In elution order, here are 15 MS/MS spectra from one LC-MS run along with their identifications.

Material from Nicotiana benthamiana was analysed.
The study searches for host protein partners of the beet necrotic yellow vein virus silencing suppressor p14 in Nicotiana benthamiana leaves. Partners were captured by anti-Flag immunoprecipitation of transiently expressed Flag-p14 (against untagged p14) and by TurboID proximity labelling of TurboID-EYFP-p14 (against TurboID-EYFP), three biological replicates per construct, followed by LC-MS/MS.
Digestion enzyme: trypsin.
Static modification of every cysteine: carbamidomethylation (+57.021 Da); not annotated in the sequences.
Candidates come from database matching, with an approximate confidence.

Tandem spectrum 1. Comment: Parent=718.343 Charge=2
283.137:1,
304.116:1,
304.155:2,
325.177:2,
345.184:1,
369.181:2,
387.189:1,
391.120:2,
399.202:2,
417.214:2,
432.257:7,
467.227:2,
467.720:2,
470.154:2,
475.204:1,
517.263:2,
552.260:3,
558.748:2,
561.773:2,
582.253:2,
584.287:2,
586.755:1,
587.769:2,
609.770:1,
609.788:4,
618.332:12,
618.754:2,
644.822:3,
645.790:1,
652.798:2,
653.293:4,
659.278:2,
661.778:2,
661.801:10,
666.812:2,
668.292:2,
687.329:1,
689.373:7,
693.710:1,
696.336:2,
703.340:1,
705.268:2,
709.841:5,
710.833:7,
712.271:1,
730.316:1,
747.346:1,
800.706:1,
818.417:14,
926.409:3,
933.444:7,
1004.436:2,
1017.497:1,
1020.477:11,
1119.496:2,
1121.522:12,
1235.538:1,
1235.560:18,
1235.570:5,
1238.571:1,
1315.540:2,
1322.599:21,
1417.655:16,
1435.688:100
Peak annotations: 1435.69 is precursor | 1322.60 is y11 | 818.42 is y6 | 1121.52 is y9 | 618.33 is y4 | 1020.48 is y8 | 661.80 is y11(2+) | 933.44 is y7 | 689.37 is y5 | 432.26 is y3 | 1235.57 is y10 | 653.29 is y11-17(2+) | 552.26 is y9-18(2+) | 652.80 is y11-18(2+) | 1004.44 is b9 | 467.23 is y7(2+) | 304.12 is internal-TSD | 609.77 is y10-17(2+)
First choice: LSNTSDEAWKER - 99%

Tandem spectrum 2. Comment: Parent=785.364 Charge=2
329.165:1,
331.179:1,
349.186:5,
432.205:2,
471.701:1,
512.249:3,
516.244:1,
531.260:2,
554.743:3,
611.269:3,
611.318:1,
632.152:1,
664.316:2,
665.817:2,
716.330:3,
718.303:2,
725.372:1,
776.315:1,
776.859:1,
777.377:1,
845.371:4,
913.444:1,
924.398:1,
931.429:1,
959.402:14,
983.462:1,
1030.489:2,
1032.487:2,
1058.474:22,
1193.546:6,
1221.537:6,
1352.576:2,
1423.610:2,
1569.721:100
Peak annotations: 1569.72 is precursor | 1058.47 is b9 | 959.40 is b8 | 1221.54 is b10 | 1193.55 is a10 | 349.19 is y3 | 845.37 is b7 | 512.25 is y4 | 611.27 is b10(2+) | 716.33 is b6 | 1423.61 is b12 | 664.32 is y11(2+) | 1352.58 is b11 | 471.70 is b8-17(2+) | 725.37 is y6 | 611.32 is y5 | 983.46 is y8 | 776.86 is precursor-17(2+) | 331.18 is y3-18
First choice: [Acetyl]-AESTREENVYMAK - 99%

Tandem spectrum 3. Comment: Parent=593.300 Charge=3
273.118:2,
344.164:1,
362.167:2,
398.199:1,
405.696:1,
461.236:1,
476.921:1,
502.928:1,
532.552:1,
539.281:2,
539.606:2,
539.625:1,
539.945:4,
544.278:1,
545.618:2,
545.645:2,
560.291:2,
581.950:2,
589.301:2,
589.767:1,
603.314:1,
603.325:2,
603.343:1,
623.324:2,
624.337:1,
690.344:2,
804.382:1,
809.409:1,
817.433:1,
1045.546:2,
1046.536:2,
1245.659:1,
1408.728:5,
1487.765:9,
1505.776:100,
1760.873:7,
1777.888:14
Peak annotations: 1505.78 is y13 | 1777.89 is precursor | 1487.77 is y13-18 | 1408.73 is y12 | 273.12 is b3 | 589.30 is internal-PYTVQ | 1045.55 is y9 | 623.32 is y11(2+) | 690.34 is internal-PYTVQT | 603.33 is y5 | 1245.66 is y11 | 817.43 is y14(2+) | 461.24 is internal-PYTV
First choice: SGQPYTVQTNVYVHGK - 90%

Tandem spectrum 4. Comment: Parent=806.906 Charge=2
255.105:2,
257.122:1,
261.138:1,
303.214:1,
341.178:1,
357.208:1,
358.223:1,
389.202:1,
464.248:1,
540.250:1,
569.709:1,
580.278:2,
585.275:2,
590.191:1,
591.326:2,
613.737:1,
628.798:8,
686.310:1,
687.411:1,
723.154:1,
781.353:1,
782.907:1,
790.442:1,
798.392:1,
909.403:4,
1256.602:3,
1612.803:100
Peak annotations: 1612.80 is precursor | 628.80 is y11(2+) | 909.40 is y8 | 1256.60 is y11 | 591.33 is b5 | 580.28 is y10(2+) | 686.31 is y12(2+) | 357.21 is b3 | 798.39 is precursor-17(2+)
First choice: KLDPHLEEQFGSGR - 90%

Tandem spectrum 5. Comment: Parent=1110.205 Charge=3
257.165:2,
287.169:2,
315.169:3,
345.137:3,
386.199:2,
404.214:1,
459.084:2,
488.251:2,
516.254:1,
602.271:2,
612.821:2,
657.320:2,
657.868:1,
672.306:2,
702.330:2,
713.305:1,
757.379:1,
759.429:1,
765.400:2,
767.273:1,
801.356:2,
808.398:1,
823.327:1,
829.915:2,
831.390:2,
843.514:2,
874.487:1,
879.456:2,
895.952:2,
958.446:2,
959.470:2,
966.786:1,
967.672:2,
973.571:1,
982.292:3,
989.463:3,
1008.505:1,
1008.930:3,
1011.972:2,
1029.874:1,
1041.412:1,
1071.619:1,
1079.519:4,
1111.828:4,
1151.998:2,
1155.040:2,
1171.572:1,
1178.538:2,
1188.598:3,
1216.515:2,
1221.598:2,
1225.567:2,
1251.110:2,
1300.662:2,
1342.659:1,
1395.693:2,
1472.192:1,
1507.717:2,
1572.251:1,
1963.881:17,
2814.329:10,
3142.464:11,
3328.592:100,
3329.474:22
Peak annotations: 3328.59 is precursor | 3142.46 is y28 | 2814.33 is y25 | 1079.52 is y19(2+) | 315.17 is b3 | 1507.72 is y27(2+) | 829.92 is y14(2+) | 602.27 is b6 | 287.17 is a3 | 386.20 is b4 | 879.46 is y15(2+) | 765.40 is y13(2+) | 958.45 is b9 | 759.43 is y6 | 1071.62 is y9 | 1472.19 is y26(2+) | 713.31 is b7-18 | 1171.57 is b11 | 404.21 is y3
First choice: SVQAESEVQNVGDNNVENTENVNVVKQEQK - 90%

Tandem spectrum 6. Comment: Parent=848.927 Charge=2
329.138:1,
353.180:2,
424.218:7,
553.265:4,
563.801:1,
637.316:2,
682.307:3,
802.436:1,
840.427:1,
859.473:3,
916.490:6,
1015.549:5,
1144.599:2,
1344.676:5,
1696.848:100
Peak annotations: 1696.85 is precursor | 424.22 is b4 | 916.49 is y9 | 1344.68 is y13 | 1015.55 is y10 | 553.27 is b5 | 859.47 is y8 | 682.31 is b6 | 353.18 is b3 | 637.32 is y12(2+) | 1144.60 is y11 | 840.43 is precursor-17(2+) | 802.44 is y7 | 563.80 is y11-18(2+)
First choice: [Gln->pyro-Glu]-QLQAEEVGGGDKEVVR - 90%

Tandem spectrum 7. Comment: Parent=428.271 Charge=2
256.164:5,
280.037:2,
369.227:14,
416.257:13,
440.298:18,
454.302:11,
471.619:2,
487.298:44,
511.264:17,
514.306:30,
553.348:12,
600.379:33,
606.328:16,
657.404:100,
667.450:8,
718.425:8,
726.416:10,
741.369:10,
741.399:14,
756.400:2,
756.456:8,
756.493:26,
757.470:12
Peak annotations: 657.40 is y6 | 487.30 is y4 | 600.38 is y5 | 416.26 is y3 | 756.46 is y7 | 256.16 is b3
First choice: VVGLAIQR - 99%

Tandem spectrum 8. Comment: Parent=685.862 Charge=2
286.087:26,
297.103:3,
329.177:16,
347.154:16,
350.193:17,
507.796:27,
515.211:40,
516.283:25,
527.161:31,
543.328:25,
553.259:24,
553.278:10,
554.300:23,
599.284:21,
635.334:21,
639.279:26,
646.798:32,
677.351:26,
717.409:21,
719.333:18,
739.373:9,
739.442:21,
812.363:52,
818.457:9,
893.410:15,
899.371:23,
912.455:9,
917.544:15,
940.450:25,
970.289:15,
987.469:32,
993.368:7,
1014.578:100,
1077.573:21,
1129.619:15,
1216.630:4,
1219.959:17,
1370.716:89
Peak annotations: 1014.58 is y9 | 1370.72 is precursor | 507.80 is y9(2+) | 677.35 is precursor-17(2+) | 553.26 is b6 | 1077.57 is b11-18 | 717.41 is y6 | 917.54 is y8 | 1129.62 is y10 | 818.46 is y7 | 1216.63 is y11
First choice: GPSDPVTTQVLEK - 99%

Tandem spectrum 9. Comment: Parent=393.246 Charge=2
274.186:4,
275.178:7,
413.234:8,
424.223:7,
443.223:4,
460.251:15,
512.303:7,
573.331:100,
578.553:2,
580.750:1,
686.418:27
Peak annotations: 573.33 is y5 | 686.42 is y6 | 460.25 is y4 | 413.23 is internal-LLAD | 512.30 is b5 | 443.22 is y4-17 | 274.19 is y2
First choice: VLLADVR - 99%

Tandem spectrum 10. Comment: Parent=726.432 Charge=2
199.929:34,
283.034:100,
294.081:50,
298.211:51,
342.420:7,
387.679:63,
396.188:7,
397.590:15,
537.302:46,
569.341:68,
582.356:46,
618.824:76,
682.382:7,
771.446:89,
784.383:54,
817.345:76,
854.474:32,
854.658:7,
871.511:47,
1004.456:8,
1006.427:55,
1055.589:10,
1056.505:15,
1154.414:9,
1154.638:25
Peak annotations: 771.45 is y7 | 298.21 is b3 | 582.36 is b6 | 1154.64 is y11 | 1055.59 is y10
First choice: AILVGQVGQTPIQK - 90%

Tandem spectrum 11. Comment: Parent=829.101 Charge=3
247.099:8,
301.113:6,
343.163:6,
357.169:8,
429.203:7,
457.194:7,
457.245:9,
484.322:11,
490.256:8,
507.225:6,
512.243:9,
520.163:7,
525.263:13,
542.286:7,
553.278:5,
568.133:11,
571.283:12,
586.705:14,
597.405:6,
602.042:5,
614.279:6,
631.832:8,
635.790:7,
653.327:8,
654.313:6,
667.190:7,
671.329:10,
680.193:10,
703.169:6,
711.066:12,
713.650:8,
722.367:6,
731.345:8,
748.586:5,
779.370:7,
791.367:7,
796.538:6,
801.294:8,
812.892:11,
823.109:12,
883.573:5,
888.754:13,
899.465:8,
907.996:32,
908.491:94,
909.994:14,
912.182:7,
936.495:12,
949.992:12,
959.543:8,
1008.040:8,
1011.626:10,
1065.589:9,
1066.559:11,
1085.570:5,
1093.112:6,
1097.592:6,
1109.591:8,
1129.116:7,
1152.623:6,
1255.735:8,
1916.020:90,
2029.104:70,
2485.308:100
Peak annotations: 2485.31 is precursor | 1916.02 is y17 | 2029.10 is y18 | 908.00 is y16(2+) | 949.99 is y17-17(2+) | 823.11 is precursor-18(3+) | 1011.63 is y9 | 671.33 is b7 | 653.33 is b7-18 | 899.47 is y16-17(2+) | 597.41 is y5 | 796.54 is y7 | 343.16 is internal-DAGV | 1093.11 is y20(2+) | 301.11 is b3 | 654.31 is b7-17 | 883.57 is y8
First choice: NDAGVLTPSDNFKDQSAKPLVIR - 90%

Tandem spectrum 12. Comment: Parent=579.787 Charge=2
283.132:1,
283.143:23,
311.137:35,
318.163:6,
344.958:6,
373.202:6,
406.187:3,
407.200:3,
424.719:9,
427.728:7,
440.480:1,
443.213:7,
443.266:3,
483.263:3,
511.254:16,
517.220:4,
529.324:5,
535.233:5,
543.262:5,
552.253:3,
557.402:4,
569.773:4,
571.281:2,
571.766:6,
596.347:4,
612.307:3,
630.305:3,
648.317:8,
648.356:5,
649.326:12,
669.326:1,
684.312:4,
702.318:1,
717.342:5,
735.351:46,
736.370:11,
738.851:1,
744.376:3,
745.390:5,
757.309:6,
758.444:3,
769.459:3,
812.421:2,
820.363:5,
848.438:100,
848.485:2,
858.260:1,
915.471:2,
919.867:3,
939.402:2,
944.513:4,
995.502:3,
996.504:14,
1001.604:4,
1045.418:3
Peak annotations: 848.44 is y8 | 735.35 is y7 | 311.14 is b2 | 283.14 is a2 | 511.25 is b4 | 424.72 is y8(2+) | 648.32 is y6 | 717.34 is y7-18 | 535.23 is y5 | 517.22 is y5-18 | 995.50 is y9 | 406.19 is y4 | 630.31 is y6-18
First choice: YFLSLEDGSK - 99%

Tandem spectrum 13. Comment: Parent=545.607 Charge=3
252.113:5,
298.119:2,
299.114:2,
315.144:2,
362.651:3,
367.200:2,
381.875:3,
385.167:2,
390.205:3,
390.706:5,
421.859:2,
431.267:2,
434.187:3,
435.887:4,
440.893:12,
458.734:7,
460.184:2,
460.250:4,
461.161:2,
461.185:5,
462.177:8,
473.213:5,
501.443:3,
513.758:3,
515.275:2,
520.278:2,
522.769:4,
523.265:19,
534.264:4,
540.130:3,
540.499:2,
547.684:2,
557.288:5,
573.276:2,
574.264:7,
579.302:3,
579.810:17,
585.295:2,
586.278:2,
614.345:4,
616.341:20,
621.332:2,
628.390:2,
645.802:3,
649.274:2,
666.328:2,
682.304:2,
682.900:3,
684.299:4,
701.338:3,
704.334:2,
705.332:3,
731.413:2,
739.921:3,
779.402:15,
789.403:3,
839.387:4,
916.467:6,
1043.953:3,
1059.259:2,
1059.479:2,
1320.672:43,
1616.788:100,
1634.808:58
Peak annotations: 1634.81 is precursor | 1320.67 is y11 | 616.34 is y6 | 779.40 is y7 | 440.89 is y11(3+) | 574.26 is b4-17 | 458.73 is y8(2+) | 916.47 is y8 | 461.19 is b3-17 | 839.39 is b6-17 | 522.77 is y9(2+) | 460.25 is y4 | 390.21 is y7(2+) | 701.34 is b5-18 | 513.76 is y9-18(2+) | 579.30 is y10(2+) | 645.80 is b10(2+) | 315.14 is b2 | 573.28 is b4-18 | 1059.48 is b8-17 | 298.12 is b2-17
First choice: QWYLQHYGVDIGR - 99%

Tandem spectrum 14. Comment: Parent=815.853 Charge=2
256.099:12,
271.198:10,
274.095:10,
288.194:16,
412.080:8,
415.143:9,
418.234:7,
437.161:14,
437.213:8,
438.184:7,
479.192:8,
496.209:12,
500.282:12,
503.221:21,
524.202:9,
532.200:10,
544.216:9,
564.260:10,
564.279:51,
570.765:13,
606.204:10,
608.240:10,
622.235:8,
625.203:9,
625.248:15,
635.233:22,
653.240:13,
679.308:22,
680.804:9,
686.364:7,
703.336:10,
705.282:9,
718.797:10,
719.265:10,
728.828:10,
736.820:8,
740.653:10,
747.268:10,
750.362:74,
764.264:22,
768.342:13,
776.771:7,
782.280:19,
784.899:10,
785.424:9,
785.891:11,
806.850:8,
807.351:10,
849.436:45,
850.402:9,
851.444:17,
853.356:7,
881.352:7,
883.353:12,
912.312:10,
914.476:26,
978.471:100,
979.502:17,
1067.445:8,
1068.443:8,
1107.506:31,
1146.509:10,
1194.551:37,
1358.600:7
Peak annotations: 978.47 is y7 | 750.36 is y5 | 564.28 is y4 | 849.44 is y6 | 1194.55 is y9 | 1107.51 is y8 | 914.48 is y7-64 | 635.23 is b6-18 | 764.26 is b7-18 | 679.31 is y10(2+) | 782.28 is b7 | 625.25 is a6 | 437.16 is b4 | 653.24 is b6 | 500.28 is y4-64 | 807.35 is precursor-17(2+) | 524.20 is b5 | 736.82 is y11(2+) | 806.85 is precursor-18(2+) | 1068.44 is b9+i | 1067.45 is b9 | 881.35 is b8 | 686.36 is y5-64 | 853.36 is a8
First choice: SADYSEEVWM[Oxidation]EIR - 99%

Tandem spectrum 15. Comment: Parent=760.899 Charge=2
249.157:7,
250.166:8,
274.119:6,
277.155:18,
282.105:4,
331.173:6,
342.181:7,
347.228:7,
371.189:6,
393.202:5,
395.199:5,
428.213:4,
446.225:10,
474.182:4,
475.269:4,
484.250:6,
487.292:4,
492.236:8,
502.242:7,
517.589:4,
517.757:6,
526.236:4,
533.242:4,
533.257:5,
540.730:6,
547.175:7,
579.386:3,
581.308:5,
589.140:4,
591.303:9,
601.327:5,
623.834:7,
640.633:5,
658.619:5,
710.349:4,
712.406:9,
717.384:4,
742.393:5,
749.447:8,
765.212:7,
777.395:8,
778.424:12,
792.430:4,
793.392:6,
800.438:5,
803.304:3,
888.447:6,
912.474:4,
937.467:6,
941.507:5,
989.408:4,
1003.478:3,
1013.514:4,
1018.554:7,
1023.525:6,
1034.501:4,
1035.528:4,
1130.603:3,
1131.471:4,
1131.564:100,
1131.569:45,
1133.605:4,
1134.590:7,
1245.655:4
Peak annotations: 1131.57 is y11 | 277.16 is b2 | 446.23 is y4 | 249.16 is a2 | 937.47 is y9 | 517.76 is y10(2+) | 533.26 is y5 | 487.29 is b4 | 428.21 is y4-18
First choice: IYIPPGSFLSPSDK - 90%